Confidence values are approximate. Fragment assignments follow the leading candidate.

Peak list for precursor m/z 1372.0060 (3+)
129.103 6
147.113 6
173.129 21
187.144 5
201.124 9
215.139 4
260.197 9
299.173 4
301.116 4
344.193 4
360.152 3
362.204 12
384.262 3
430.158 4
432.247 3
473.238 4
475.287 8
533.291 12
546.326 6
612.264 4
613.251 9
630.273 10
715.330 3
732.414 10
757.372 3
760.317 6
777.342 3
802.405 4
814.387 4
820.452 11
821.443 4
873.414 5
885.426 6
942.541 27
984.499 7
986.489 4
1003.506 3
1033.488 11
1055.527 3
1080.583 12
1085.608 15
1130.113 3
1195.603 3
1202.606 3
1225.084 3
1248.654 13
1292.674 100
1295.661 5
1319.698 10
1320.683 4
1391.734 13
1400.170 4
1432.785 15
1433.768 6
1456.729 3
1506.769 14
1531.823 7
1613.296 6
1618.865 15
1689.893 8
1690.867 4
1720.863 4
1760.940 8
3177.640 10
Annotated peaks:
  147.113 y1 +K
  260.197 y2 +I
  432.247 y4 +GD
  533.291 y5 +T
  820.452 y8 +SSL
  1080.583 y10 +FL
  1195.603 y11 +D
  1292.674 y12 +P
  1391.734 y13 +V
  1506.769 y14 +D
  1720.863 y16 +N[Deamidated]V
  1400.170 y27(2+)
  1456.729 y28(2+) +I
  201.124 b2 +TV
  630.273 b6
  777.342 b7 +F
  1003.506 b9 +LL
  1202.606 b11 +QA
  129.103 y1-H2O
  612.264 b6-H2O
  613.251 b6-NH3
  760.317 b7-NH3
  873.414 b8-NH3
  986.489 b9-NH3
  173.129 a2
  187.144 LT-CO internal
  215.139 LT internal
  301.116 DNA internal
  430.158 EDNA internal
  473.238 PDFL internal
Putative peptide: TVEDNAFLLQAISGVDKMDSTSAN[Deamidated]VDVPDFLSSLTGDIK
Certainty: very likely, 85%
Alternatives: n/a
PTMs: deamidation on N24
Chemical formula: C178H285N43O66S
Explained intensity: 54%
Bond coverage: 17 of 38
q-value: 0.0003
Protein match: Glutamyl-tRNA(Gln) amidotransferase subunit A (gatA, O06491)
Organism: Bacillus subtilis
Neutral mass: 4112.996 Da
Stretches of unproven order: T1-V2, E3-A6, Q10-A11, S13-A23, N24-V25, F30-L31, S32-L34, G36-D37

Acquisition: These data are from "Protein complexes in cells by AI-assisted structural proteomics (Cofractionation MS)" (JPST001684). The sample is from Bacillus subtilis subsp. subtilis str. 168. Protein digestion was performed with trypsin. The mass spectrometer was Q Exactive.